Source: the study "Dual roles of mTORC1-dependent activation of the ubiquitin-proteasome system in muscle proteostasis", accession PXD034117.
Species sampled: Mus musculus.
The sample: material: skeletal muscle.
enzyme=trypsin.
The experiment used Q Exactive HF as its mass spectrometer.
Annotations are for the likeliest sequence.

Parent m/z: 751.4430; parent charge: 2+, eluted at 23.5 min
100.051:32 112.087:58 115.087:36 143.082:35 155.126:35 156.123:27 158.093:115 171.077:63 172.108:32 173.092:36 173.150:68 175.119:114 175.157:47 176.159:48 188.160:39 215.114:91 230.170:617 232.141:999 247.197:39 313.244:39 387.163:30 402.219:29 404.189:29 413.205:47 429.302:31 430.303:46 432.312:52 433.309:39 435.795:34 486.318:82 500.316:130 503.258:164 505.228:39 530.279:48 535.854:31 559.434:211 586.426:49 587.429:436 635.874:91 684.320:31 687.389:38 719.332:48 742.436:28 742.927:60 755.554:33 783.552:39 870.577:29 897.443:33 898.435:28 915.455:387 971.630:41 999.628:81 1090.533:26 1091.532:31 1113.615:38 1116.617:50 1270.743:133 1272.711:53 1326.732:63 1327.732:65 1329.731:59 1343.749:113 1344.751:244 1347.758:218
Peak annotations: y_1 at 175.119 | y_2 at 232.141 | y_4 at 404.189 | y_5 at 503.258 | y_7 at 719.332 | y_9 at 915.455 | b_1 at 587.429 | b_3 at 783.552 | b_4 at 870.577 | b_5 at 999.628 | b_5^2 at 500.316 | b_8 at 1270.743 | b_8^2 at 635.874 | y_1-NH3 at 158.093 | y_2-NH3 at 215.114 | y_4-NH3 at 387.163 | y_9-H2O at 897.443 | y_9-NH3 at 898.435 | a_1 at 559.434 | a_3 at 755.554 | a_5 at 971.630 | prec-H2O^2 at 742.436 | prec-NH3^2 at 742.927 | internal PVSE at 413.205 | Imm-R-NH3 at 112.087 | tag ion at 230.170
Peptide matches:
  [TMT6plex]-K[TMT6plex]PVSEVGDGR 99%
PTMs: a TMT 6/10/11-plex tag on the N-terminus and a TMT 6/10/11-plex tag on K1 | Formula: C59[13C]8H114N16[15N]2O20 | Mass error: +3.2 ppm | Matched intensity: 66% | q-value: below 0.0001 | Protein: Titin (Ttn, A2ASS6) | Residues: 30767-30776 | Taxon: Mus musculus